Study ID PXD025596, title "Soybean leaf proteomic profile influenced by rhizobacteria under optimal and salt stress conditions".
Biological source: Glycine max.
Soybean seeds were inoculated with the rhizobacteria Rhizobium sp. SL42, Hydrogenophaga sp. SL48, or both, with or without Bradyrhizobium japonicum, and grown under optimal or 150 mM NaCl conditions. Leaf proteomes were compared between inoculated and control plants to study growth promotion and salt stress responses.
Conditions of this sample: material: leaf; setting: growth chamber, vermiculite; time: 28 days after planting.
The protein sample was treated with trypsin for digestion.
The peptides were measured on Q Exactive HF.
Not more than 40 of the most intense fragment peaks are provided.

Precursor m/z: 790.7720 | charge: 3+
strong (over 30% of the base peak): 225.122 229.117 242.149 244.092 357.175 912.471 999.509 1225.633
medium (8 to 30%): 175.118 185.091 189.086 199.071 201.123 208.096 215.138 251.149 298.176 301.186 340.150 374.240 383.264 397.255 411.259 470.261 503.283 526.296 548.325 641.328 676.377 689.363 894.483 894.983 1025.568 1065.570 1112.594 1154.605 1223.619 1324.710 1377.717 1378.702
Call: LQDILPSIIHQLGPDNLENLK
Probability correct: 90%
Next best: -
Modifications: none
Cleavages seen: 9 of 20
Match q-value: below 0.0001
Observed mass: 2369.294 Da
Residues whose order the peaks leave open: L1-Q2, P6-I9, H10-Q11, G13-L17, N19-K21
Identified fragments:
374.240: y3
503.283: y4
999.509: y9
1112.594: y10
1377.717: y12
689.363: y12++
894.483: y16++
242.149: b2
357.175: b3
470.261: b4
1223.619: y11-NH3
225.122: b2-NH3
340.150: b3-NH3
185.091: int. PS
201.123: int. SI
229.117: int. DI
244.092: int. QD
251.149: int. IH
298.176: int. LPS
411.259: int. ILPS
676.377: int. PSIIHQ
894.983: y16++ isotope
Likely also present: DTNDGTEQALVAELSALDEHLK, charge 3, m/z 790.39; its peaks: y3 397.255, y4 526.296, y5 641.328, y9 1025.568, y10 1154.605, y12 1324.710